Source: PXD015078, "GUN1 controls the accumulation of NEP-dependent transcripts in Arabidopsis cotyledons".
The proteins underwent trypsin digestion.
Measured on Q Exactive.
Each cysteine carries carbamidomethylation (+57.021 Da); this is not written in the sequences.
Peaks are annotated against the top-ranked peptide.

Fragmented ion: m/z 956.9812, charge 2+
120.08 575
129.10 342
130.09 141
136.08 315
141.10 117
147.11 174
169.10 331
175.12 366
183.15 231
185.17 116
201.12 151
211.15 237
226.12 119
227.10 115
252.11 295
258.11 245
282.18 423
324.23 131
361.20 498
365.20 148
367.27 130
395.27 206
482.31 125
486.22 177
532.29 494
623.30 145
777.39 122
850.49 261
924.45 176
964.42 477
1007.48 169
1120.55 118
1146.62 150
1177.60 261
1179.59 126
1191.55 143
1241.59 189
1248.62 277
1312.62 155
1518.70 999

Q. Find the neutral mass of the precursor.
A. 1911.948 Da, found by subtracting 1.00728 from the m/z and multiplying the difference by 2.

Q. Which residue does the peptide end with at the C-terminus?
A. R (arginine).

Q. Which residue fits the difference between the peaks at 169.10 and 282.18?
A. They sit 113.08 apart, and that matches leucine or isoleucine (L/I) (residue mass 113.08).

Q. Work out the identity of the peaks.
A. 175.12 is y1 +R | 361.20 is y2 +W | 623.30 is y4 +FD | 964.42 is y7 +PED | 1191.55 is y9 +NL | 1518.70 is y12 +PTE | 169.10 is b2 +AP | 282.18 is b3 +I | 395.27 is b4 +L | 141.10 is a2 | 367.27 is a4 | 183.15 is int PI-CO | 211.15 is int PI | 227.10 is int PE | 324.23 is int PIL | 120.08 is imm. F

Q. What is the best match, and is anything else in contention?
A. APILPTENLPEDFDWR (prob. 0.99)

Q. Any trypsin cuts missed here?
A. No, none.

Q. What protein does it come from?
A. Cysteine protease RD19A (RD19A, P43296), residues 127 to 142; it is shared, with other genes numbering 1.

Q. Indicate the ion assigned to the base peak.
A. The ion at m/z 1518.70 is y12, corresponding to the last 12 residues (PTENLPEDFDWR), charge 1+.

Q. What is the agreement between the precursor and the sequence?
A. Error in ppm: +5.8 (calculated m/z 956.9756).